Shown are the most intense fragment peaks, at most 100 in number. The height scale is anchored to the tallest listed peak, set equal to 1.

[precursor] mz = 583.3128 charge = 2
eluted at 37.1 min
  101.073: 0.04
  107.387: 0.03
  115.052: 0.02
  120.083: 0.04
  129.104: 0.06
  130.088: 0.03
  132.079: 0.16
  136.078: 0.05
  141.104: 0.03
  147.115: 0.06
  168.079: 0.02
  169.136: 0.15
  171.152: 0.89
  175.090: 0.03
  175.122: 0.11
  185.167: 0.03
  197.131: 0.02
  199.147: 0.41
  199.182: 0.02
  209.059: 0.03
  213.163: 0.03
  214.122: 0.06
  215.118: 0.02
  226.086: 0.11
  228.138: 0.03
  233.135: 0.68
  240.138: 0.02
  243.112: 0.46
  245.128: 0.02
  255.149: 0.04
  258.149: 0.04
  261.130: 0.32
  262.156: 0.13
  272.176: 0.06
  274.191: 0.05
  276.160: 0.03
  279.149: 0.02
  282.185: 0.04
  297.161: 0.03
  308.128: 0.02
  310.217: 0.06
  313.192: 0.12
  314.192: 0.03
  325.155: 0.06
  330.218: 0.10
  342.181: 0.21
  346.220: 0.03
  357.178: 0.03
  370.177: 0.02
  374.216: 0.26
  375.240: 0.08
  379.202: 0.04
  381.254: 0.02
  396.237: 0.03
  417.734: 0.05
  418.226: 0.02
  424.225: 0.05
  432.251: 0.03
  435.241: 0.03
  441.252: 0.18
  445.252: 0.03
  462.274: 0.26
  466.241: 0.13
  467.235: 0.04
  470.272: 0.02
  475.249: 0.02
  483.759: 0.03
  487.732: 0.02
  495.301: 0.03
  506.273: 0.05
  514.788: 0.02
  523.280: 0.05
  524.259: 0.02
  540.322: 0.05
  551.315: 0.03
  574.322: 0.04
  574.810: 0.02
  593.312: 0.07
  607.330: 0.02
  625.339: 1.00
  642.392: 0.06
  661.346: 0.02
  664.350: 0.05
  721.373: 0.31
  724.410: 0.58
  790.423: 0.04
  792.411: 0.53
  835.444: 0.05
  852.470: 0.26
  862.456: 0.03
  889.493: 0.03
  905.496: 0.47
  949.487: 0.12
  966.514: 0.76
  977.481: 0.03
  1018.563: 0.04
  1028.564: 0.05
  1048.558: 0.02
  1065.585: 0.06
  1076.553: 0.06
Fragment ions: 175.122: y1 +R, 272.176: y2 +P, 435.241: y3 +Y, 593.312: y5 +SA, 297.161: y5++, 664.350: y6 +A, 721.373: y7 +G, 792.411: y8 +A, 905.496: y9 +I, 261.130: b2 +M(ox)I, 374.216: b3 +I, 445.252: b4 +A, 255.149: y2-NH3, 197.131: b2-CH4SO, 310.217: b3-CH4SO, 381.254: b4-CH4SO, 233.135: a2, 346.220: a3, 551.315: parent-CH4SO++, 136.078: imm Y
Candidate: M(ox)IIAGASAYPR, 99%
Molecular formula: C51H84N14O15S; Theoretical neutral mass: 1164.5961 Da; Precursor mass error: +12.8 ppm; Explained intensity: 28%; Bonds covered: 8 of 10; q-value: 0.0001; Protein: Serine hydroxymethyltransferase (glyA, A0A1D2KDI9); Protein positions: 166-176; Organism: Brochothrix thermosphacta; Observed mass: 1164.611 Da; Order taken from the database: M1-I2, S7-A8
Further peaks fit a co-eluting peptide: VVNQVYSISR (2+), giving 199.147: b2, 262.156: y2, 313.192: b3, 375.240: y3, 441.252: b4, 462.274: y4, 540.322: b5, 625.339: y5, 724.410: y6, 790.423: b7, 852.470: y7, 966.514: y8, 1065.585: y9

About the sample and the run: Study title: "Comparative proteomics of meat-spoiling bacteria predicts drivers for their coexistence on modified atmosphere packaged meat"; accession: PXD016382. The sample: material: bacterial cells; medium: meat simulation medium; time: exponential growth phase. Proteolytic enzyme: trypsin. Instrument: Q Exactive HF-X, HCD.